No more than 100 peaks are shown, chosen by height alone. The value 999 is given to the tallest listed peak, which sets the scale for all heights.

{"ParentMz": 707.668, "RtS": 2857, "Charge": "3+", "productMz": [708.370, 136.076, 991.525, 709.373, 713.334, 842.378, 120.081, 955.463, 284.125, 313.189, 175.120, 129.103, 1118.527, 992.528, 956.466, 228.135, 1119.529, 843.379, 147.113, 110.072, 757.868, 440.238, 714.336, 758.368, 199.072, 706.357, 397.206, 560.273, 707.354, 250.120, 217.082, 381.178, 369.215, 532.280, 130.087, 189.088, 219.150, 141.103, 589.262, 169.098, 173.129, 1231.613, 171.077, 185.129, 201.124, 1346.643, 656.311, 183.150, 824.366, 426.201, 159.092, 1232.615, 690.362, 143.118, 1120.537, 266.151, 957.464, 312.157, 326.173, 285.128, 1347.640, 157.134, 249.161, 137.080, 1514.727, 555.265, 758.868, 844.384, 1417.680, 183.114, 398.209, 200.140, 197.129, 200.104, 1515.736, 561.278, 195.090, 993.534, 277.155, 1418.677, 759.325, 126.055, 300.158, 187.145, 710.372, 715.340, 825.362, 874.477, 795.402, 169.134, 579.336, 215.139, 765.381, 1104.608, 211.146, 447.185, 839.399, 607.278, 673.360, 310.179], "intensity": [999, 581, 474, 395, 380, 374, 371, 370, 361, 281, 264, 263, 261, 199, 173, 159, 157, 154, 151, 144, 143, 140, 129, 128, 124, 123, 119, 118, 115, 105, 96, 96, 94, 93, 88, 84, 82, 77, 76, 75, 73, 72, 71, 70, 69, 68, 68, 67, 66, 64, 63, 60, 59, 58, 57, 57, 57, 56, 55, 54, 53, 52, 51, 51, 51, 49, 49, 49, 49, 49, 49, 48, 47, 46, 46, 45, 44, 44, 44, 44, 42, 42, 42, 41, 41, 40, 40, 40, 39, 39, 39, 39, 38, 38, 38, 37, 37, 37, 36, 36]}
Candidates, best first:
1. ESLNYPADLYLEGTDQHR - 99%
Mods: none; Molecular formula: C92H137N25O33; Matched intensity: 54%; Cleavages seen: 14 of 17; Measured neutral mass: 2119.982 Da; Stretches of unproven order: E1-S2, L3-N4, Q16-H17
Peak identities:
  110.072 imm(H)
  136.076 imm(Y)
  137.080 imm(Y) iso1
  141.103 internal PA-28
  169.098 internal PA
  173.129 internal SL-28
  175.120 y1
  183.114 internal SL-18
  189.088 a2
  199.072 b2-18
  200.140 internal LN-28
  201.124 internal SL
  217.082 b2
  228.135 internal LN
  249.161 internal LY-28
  277.155 internal LY
  284.125 internal PAD
  285.128 internal PAD iso1
  300.158 internal ADL
  312.157 b3-18
  426.201 b4-18
  440.238 y3
  555.265 y4
  560.273 internal PADLY
  561.278 internal PADLY iso1
  589.262 b5-18
  607.278 b5
  656.311 y5
  673.360 internal PADLYL
  713.334 y6
  714.336 y6 iso1
  715.340 y6 iso2
  757.868 y13^2
  758.368 y13^2 iso1
  758.868 y13^2 iso2
  824.366 y7-18
  825.362 y7-18 iso1
  839.399 y14^2
  842.378 y7
  843.379 y7 iso1
  844.384 y7 iso2
  955.463 y8
  956.466 y8 iso1
  957.464 y8 iso2
  1118.527 y9
  1119.529 y9 iso1
  1120.537 y9 iso2
  1231.613 y10
  1232.615 y10 iso1
  1346.643 y11
  1347.640 y11 iso1
  1417.680 y12
  1418.677 y12 iso1
  1514.727 y13
  1515.736 y13 iso1

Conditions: Proteins were subjected to digestion with trypsin. The peptide ions were fragmented by HCD.